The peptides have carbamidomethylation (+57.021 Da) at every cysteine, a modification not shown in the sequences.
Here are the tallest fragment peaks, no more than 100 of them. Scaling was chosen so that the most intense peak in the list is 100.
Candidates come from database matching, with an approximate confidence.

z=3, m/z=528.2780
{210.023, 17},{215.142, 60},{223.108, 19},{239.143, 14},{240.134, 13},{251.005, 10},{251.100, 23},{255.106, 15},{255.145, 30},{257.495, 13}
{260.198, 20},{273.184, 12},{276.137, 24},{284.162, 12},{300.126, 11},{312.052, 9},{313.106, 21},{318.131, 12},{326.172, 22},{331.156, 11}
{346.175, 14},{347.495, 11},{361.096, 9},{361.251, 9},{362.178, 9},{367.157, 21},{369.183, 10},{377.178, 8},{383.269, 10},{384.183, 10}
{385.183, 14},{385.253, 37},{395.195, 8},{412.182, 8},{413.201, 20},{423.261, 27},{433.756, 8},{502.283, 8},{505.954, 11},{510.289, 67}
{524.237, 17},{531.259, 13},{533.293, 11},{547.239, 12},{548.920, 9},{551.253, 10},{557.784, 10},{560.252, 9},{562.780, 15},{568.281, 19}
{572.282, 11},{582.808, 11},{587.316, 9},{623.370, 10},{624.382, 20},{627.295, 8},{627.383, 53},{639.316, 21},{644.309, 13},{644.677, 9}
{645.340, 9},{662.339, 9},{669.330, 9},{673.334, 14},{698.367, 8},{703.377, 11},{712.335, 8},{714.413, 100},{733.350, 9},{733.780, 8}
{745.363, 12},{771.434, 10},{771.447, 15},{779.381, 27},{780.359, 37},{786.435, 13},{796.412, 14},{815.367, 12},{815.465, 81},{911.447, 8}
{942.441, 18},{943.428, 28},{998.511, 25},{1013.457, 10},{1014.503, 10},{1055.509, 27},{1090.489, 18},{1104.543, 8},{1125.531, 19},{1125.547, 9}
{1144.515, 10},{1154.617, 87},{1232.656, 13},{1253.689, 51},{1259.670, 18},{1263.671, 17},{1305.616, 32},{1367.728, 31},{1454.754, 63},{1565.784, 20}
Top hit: QSNVRPDYLSYLK - secure
Monoisotopic mass: 1581.8151 Da | Error: -1.9 ppm | Explained intensity: 32% | Bonds covered: 10 of 12 | Taxon: Saccharomyces cerevisiae | Measured neutral mass: 1581.812 Da | Order not fixed by the main ion series: P6-D7, L12-K13
Assignments:
mz,ion
260.198,y(2)
423.261,y(3)
510.289,y(4)
623.370,y(5)
786.435,y(6)
998.511,y(8)
1154.617,y(9)
1253.689,y(10)
1367.728,y(11)
1454.754,y(12)
412.182,b(4)-NH3
568.281,b(5)-NH3
779.381,b(7)-H2O
780.359,b(7)-NH3
942.441,b(8)-H2O
943.428,b(8)-NH3
1055.509,b(9)-H2O
572.282,b(10)-NH3^2+
1305.616,b(11)-H2O

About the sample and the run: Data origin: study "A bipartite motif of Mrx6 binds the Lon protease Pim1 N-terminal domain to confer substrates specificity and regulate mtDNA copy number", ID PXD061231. The sample under study is from Saccharomyces cerevisiae. Recorded for this sample: material: mitochondria. The digest was prepared with trypsin. Mass spectrometer: impact II. Peaks come from MaxQuant's processed lists, in which most multiply charged fragments are given as 1+.